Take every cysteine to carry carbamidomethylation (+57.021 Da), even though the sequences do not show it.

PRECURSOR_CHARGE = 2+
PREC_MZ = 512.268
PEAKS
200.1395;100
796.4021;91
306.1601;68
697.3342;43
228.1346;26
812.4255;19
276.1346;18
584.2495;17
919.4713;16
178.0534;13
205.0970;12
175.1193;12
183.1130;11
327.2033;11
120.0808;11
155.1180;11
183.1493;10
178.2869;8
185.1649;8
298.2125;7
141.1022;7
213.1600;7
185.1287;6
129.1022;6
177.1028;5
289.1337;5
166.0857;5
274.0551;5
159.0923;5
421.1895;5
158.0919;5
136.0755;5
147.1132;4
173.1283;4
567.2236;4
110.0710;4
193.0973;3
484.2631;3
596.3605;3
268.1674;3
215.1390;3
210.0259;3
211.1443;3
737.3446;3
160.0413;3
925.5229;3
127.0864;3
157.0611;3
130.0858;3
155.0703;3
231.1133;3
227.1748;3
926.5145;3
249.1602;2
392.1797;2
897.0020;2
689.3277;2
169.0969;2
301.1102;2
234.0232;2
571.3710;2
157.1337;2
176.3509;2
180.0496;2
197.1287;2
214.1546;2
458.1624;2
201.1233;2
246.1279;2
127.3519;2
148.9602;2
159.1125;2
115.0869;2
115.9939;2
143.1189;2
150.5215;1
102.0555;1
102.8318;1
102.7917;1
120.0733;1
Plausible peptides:
1. NIVLYDMR - confident
Modified residues: none
Matched intensity: 59%
Bonds covered: 6 of 7
Organism: Mus musculus
Observed mass: 1022.521 Da
Peak identities: 136.0755 (imm. Y); 158.0919 (y1-NH3); 175.1193 (y1); 185.1649 (internal IV-CO); 200.1395 (a2); 213.1600 (internal IV); 228.1346 (b2); 289.1337 (y2-NH3); 306.1601 (y2); 327.2033 (b3); 392.1797 (internal LYD); 421.1895 (y3); 567.2236 (y4-NH3); 584.2495 (y4); 697.3342 (y5); 796.4021 (y6)

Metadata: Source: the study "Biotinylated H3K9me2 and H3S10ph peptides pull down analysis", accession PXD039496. Taxonomy: Mus musculus. Sample details: strain: EGFP-SSC cell line; material: spermatogonial stem cell lysate; time: 48 h differentiation co-culture; extract: biotin-streptavidin peptide pull-down, on-bead digest. The peptides come from proteins digested with trypsin. The measurements were made on Orbitrap Fusion Lumos. The peak lists were processed by MaxQuant, which moves fragments of known charge to their 1+ m/z.